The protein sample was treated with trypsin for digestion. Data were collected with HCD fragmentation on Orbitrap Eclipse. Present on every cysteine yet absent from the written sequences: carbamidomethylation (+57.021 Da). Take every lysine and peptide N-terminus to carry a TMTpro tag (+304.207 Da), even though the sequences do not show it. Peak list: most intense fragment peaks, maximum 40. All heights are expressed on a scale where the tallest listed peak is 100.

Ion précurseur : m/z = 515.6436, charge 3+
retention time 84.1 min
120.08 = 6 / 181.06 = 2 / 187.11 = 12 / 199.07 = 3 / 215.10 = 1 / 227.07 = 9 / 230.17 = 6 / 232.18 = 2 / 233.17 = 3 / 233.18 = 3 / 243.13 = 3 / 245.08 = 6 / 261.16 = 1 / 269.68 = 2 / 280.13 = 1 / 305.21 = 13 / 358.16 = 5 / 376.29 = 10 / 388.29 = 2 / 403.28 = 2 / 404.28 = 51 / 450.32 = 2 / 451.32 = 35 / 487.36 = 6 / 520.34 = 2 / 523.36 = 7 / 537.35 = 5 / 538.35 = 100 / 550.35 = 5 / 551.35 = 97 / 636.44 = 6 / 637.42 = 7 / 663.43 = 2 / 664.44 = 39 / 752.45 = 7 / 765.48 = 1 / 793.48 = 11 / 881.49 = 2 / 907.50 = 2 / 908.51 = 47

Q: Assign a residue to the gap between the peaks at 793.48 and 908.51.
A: It works out to 115.03, which fits aspartate (D) (residue mass 115.03).

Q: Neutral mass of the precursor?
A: 1543.909 Da, i.e. (m/z − 1.00728) × 3.

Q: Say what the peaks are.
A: 451.32 is y1, 538.35 is y2, 269.68 is y2^2+, 637.42 is y3, 752.45 is y4, 881.49 is y5, 404.28 is b1, 551.35 is b2, 664.44 is b3, 793.48 is b4, 908.51 is b5, 520.34 is y2-H2O, 376.29 is a1, 523.36 is a2, 636.44 is a3, 765.48 is a4, 187.11 is int VS, 215.10 is int DV, 227.07 is int ED-H2O, 233.17 is int FI-CO, 243.13 is int IE, 245.08 is int ED, 261.16 is int FI, 358.16 is int IED, 120.08 is Imm-F, 305.21 is intact tag

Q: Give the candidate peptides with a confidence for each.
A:
- VFIEDVSK: 0.99

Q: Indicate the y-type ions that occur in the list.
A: y1, y2, y3, y4 and y5.

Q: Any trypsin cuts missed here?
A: Zero missed sites.

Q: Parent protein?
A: Argininosuccinate synthase (Ass1, P16460), residues 59 to 66.

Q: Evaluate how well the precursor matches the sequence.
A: The calculated m/z is 515.6442, so the error is -1.1 ppm.